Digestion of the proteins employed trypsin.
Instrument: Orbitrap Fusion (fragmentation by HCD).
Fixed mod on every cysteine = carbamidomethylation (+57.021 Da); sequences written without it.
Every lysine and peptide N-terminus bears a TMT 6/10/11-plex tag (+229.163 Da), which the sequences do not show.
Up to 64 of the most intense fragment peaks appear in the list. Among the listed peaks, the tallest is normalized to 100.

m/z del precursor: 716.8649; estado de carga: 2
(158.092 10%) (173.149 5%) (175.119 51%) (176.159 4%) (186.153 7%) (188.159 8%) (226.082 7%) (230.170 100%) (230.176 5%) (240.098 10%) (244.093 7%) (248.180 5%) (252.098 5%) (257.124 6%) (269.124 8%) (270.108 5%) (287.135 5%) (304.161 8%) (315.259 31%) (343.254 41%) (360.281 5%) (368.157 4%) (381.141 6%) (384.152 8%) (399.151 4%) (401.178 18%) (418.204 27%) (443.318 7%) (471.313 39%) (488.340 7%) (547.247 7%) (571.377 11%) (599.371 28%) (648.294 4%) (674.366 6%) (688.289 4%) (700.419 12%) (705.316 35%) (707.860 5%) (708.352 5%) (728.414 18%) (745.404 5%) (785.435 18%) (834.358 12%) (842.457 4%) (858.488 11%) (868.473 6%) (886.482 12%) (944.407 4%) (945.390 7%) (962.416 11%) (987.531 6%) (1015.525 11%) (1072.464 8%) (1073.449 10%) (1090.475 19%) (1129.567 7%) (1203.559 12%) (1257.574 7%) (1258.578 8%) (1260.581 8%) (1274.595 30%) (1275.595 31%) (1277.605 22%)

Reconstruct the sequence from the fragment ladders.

The precursor ion at m/z 716.8649 carries charge 2+, so its neutral mass is 1431.715 Da.

y series (read from the C-terminus; start 19.018, water plus a proton):
y1 175.119: +156.101 = R
y2 304.161: +129.042 = E
y3 418.204: +114.043 = N
y4 547.247: +129.043 = E
y5 648.294: +101.047 = T
y6 705.316: +57.022 = G
y7 834.358: +129.042 = E
y8 962.416: +128.058 = Q
y9 1090.475: +128.059 = Q
Step from the last y ion to MH+: 342.25 = L/I with the terminal +229.16

The b series goes from the N-terminus, and its starting value is a proton (1.007):
b1 343.254: +342.247 = L/I with the terminal +229.16
b2 471.313: +128.059 = Q
b3 599.371: +128.058 = Q
b4 728.414: +129.043 = E
b5 785.435: +57.021 = G
b6 886.482: +101.047 = T
b7 1015.525: +129.043 = E
b8 1129.567: +114.042 = N
Gap from the last b ion to MH+ - H2O: 285.14 = a gap that could be E + R, or V + W

The matched sequence, LQQEGTENER, has a theoretical mass of 1431.716 Da. The ladders do not distinguish L from I.

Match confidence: 0.99
Fragment assignments: y1-NH3 = 158.092 | y1 = 175.119 | EN-H2O internal = 226.082 | intact tag = 230.170 | EN internal = 244.093 | QQ internal = 257.124 | y2-NH3 = 287.135 | y2 = 304.161 | a1 = 315.259 | b1 = 343.254 | y3-NH3 = 401.178 | y3 = 418.204 | a2 = 443.318 | b2 = 471.313 | y4 = 547.247 | a3 = 571.377 | b3 = 599.371 | y5 = 648.294 | y6-NH3 = 688.289 | a4 = 700.419 | y6 = 705.316 | precursor-H2O 2+ = 707.860 | precursor-NH3 2+ = 708.352 | b4 = 728.414 | b5 = 785.435 | y7 = 834.358 | a6 = 858.488 | b6-H2O = 868.473 | b6 = 886.482 | y8-H2O = 944.407 | y8-NH3 = 945.390 | y8 = 962.416 | a7 = 987.531 | b7 = 1015.525 | y9-H2O = 1072.464 | y9-NH3 = 1073.449 | y9 = 1090.475 | b8 = 1129.567